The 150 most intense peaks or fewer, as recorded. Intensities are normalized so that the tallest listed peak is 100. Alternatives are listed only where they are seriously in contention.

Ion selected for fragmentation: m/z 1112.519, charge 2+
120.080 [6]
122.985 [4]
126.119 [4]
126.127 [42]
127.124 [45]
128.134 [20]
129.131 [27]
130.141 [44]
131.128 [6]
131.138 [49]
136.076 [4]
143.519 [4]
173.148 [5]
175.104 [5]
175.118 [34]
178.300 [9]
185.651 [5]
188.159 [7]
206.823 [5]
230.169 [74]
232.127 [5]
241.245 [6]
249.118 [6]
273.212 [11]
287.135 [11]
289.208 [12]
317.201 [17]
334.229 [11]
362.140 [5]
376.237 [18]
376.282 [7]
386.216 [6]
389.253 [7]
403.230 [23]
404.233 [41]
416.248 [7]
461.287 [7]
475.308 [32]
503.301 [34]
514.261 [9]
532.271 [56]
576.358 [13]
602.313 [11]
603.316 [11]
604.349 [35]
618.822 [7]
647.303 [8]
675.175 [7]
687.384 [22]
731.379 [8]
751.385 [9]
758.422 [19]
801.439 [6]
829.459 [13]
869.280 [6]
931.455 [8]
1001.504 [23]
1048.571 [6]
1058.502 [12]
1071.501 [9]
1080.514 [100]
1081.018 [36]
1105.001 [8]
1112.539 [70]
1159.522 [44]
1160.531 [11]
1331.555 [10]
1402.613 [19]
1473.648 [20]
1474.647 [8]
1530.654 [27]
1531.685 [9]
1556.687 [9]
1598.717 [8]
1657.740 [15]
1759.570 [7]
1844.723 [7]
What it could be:
1. [TMT6plex]-SSVTM[Oxidation]AAGDTFTYDEVER, probability 99%
Mods: a TMT 6/10/11-plex tag on the N-terminus and oxidation on M5; Monoisotopic mass: 2223.0204 Da; Explained intensity: 73%; Bond coverage: 11 of 17; Source protein: Extracellular matrix organizing protein FRAS1 (Fras1, Q80T14); Protein's organism: Mus musculus
Interpreted peaks: 120.080 is Imm-F, 126.119 is reporter, 126.127 is reporter, 127.124 is reporter, 128.134 is reporter, 129.131 is reporter, 130.141 is reporter, 131.138 is reporter, 136.076 is Imm-Y, 175.118 is y1+, 230.169 is tag ion, 287.135 is y2-NH3+, 289.208 is a1+, 317.201 is b1+, 376.237 is a2+, 403.230 is y3+, 404.233 is b2+, 475.308 is a3+, 503.301 is b3+, 514.261 is y4-H2O+, 532.271 is y4+, 576.358 is a4+, 604.349 is b4+, 647.303 is y5+, 687.384 is b5-CH4SO+, 751.385 is b5+, 758.422 is b6-CH4SO+, 829.459 is b7-CH4SO+, 1001.504 is b9-CH4SO+, 1080.514 is precursor-CH4SO++, 1081.018 is precursor-CH4SO++ 13C, 1159.522 is y9+, 1160.531 is y9+ 13C, 1402.613 is y12+, 1473.648 is y13+, 1474.647 is y13+ 13C, 1556.687 is y14-CH4SO+, 1657.740 is y15-CH4SO+

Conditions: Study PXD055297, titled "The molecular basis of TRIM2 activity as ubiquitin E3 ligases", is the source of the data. The study's record names Homo sapiens and Mus musculus. Sample details: method: TMT isobaric labelling, high pH reversed-phase fractionation, nanoLC-MS/MS DDA; fraction: fraction 7. Digestion: trypsin. Dissociation method: HCD.